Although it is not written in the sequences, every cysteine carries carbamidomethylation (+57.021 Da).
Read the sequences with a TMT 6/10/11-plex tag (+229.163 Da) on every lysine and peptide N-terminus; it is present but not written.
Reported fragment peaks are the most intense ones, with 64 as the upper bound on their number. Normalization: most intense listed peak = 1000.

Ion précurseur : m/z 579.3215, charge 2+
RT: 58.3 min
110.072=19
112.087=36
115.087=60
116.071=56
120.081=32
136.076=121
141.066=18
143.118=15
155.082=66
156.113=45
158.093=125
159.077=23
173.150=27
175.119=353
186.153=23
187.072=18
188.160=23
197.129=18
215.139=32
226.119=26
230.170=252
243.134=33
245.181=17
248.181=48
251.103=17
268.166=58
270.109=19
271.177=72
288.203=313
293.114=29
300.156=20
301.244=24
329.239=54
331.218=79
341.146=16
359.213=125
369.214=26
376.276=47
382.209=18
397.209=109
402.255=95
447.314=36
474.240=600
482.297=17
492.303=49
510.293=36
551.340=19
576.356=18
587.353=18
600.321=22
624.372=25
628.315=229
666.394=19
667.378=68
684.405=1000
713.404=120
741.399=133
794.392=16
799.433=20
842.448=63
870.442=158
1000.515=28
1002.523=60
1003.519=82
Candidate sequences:
1. EDPGLELR	99%
Modifications: only the fixed ones
Chemical formula: C47[13C]4H85N12[15N]O17
Monoisotopic mass: 1156.6291 Da
Bonds covered: 7 of 7
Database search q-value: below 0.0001
From protein: ATP-dependent chromatin assembly factor large subunit (Acf, Q9V9T4)
Protein positions: 496-503
Organism: Drosophila melanogaster
Precursor neutral mass: 1156.628 Da
Assignments: 684.405 (y6), 474.240 (b2), 175.119 (y1), 288.203 (y2), 230.170 (cleaved tag), 628.315 (b4), 870.442 (b6), 741.399 (b5), 359.213 (b1), 158.093 (y1-NH3), 713.404 (a5), 397.209 (internal PGLE), 331.218 (a1), 271.177 (y2-NH3), 667.378 (y6-NH3), 155.082 (internal PG), 842.448 (a6), 268.166 (internal PGL), 510.293 (internal PGLEL), 112.087 (imm(R-NH3)), 243.134 (internal LE), 215.139 (internal LE-CO), 600.321 (a4), 300.156 (internal GLE), 799.433 (y7), 270.109 (internal DPG), 666.394 (y6-H2O), 587.353 (y5)

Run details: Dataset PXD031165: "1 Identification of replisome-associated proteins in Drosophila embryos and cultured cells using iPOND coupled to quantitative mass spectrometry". This sample is of Drosophila melanogaster origin. Sample details: extract: iPOND streptavidin pull-down of EdU-labelled nascent chromatin; multiplexed conditions: EdU pulse and thymidine chase replicates. Proteolysis: trypsin. Fragmentation mode: HCD.